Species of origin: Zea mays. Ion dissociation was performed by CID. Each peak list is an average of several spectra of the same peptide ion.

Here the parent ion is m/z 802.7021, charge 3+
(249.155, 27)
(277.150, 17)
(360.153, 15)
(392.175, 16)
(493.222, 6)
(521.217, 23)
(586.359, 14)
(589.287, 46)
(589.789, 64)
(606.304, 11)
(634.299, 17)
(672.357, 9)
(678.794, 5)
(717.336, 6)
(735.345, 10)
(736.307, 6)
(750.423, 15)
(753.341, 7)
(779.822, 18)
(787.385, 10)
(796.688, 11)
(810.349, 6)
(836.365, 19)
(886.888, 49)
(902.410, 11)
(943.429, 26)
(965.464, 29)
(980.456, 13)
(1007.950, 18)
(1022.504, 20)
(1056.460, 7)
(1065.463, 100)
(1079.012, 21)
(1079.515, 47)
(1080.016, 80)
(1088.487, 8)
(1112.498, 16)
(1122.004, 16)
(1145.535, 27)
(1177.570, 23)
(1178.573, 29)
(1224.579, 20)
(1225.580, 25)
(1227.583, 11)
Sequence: YLDELTLSDHMWDDGNSLGPK 99%
Chemical formula: C105H156N26O37S; Calculated mass: 2405.0845 Da; Backbone bonds with an ion: 13 of 20; Order taken from the database: H10-M11, G15-K21
Identified fragments:
m/z 249.155: a2
m/z 277.150: b2
m/z 392.175: b3
m/z 493.222: a4
m/z 521.217: b4
m/z 606.304: a5
m/z 634.299: b5
m/z 672.357: y7
m/z 678.794: y12(2+)
m/z 717.336: b6-H2O
m/z 735.345: b6
m/z 736.307: y13(2+)
m/z 779.822: y14(2+)
m/z 787.385: y8
m/z 796.688: p-H2O(3+)
m/z 810.349: b13(2+)
m/z 836.365: y15(2+)
m/z 886.888: y16(2+)
m/z 902.410: y9
m/z 943.429: y17(2+)
m/z 1007.950: y18(2+)
m/z 1056.460: y19-H2O(2+)
m/z 1065.463: y19(2+)
m/z 1088.487: y10
m/z 1122.004: y20(2+)